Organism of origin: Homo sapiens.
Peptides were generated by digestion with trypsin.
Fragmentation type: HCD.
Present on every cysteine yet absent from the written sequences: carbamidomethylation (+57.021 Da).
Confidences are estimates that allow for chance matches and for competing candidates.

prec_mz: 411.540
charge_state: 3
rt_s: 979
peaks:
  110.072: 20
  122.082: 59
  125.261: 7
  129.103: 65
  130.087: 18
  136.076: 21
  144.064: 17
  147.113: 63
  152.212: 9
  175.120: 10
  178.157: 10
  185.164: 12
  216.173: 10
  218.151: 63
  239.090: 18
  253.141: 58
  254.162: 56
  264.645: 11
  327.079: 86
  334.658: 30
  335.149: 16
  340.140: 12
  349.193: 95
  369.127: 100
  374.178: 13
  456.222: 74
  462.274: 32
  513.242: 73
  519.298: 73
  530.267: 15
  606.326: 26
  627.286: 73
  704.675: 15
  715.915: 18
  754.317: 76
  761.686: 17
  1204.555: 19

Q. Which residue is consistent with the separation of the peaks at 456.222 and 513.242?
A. The two peaks differ by 57.020; this matches glycine (G), residue mass 57.021.

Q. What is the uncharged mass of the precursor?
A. 1231.598 Da, which is the difference m/z − 1.00728 multiplied by 3.

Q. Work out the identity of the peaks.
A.
m/z 147.11: y1
m/z 218.15: y2
m/z 349.19: y3
m/z 462.27: y4
m/z 519.30: y5
m/z 606.33: y6
m/z 254.16: b2
m/z 456.22: b4
m/z 513.24: b5
m/z 627.29: b6
m/z 129.10: y1-H2O
m/z 130.09: y1-NH3
m/z 754.32: b8-NH3

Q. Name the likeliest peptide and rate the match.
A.
#1 RPSDGNSGLMAK	firm

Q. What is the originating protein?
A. AT-rich interactive domain-containing protein 4A (ARID4A, P29374), residues 1074 to 1085.

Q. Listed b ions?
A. b2, b4, b5 and b6.